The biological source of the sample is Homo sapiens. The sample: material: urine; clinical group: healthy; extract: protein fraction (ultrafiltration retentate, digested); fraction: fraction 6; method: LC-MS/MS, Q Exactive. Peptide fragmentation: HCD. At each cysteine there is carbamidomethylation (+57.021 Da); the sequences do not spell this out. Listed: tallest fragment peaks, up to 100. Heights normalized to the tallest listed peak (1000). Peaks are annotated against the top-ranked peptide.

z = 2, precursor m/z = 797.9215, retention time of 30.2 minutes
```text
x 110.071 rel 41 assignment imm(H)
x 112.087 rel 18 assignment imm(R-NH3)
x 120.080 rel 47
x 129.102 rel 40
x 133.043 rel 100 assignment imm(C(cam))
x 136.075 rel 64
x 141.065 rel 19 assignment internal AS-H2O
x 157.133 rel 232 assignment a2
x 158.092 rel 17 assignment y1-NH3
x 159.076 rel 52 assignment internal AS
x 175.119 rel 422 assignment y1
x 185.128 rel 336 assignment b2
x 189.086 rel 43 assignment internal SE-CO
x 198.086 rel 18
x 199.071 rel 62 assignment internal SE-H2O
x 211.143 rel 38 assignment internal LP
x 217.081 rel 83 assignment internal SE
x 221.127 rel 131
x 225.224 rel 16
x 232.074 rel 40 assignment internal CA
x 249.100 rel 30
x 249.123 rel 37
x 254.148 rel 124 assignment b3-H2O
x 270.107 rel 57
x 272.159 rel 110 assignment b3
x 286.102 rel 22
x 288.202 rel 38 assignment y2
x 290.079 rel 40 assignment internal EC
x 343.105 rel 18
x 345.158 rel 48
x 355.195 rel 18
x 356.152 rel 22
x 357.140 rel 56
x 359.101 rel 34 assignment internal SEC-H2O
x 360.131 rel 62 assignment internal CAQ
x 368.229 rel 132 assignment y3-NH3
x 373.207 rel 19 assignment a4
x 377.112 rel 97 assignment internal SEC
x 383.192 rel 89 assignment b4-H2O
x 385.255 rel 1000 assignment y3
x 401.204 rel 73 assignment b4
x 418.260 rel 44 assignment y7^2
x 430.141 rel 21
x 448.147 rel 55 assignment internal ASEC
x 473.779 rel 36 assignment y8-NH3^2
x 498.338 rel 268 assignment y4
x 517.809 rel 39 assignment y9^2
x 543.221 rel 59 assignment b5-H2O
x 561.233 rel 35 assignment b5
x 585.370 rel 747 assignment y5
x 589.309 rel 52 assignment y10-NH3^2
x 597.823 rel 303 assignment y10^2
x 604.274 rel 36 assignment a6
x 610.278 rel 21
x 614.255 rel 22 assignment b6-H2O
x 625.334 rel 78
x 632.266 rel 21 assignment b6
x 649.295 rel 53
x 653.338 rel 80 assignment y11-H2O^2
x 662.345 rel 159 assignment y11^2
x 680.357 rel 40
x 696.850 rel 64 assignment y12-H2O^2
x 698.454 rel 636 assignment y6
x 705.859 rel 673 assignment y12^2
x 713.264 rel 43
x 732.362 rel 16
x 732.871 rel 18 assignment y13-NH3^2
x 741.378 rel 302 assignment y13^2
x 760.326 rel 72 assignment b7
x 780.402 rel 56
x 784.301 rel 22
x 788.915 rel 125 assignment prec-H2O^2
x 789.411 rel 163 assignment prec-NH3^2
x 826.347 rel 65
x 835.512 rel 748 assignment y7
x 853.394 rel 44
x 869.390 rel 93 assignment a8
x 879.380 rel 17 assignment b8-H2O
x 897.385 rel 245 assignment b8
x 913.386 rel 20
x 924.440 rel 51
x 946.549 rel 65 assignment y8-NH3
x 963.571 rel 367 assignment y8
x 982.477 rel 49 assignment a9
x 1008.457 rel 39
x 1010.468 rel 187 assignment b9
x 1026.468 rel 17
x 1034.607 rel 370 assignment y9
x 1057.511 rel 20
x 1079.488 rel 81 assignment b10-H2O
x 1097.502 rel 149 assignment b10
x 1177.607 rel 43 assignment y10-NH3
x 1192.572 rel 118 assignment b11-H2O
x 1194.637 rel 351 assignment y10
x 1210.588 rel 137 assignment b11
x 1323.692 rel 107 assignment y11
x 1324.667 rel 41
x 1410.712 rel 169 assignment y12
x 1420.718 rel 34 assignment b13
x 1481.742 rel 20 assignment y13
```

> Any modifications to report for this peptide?
No, nothing to report.

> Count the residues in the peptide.
Its length is 14 residues.

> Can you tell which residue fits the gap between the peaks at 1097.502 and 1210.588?
The residue mass of leucine or isoleucine (L/I) is 113.084, which matches the gap of 113.086.

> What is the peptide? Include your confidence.
LASECAQHLSLPLR
Match confidence: 99%
Next best: nothing close

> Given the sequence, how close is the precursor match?
The mass error is -0.8 ppm, as the calculated m/z is 797.9221.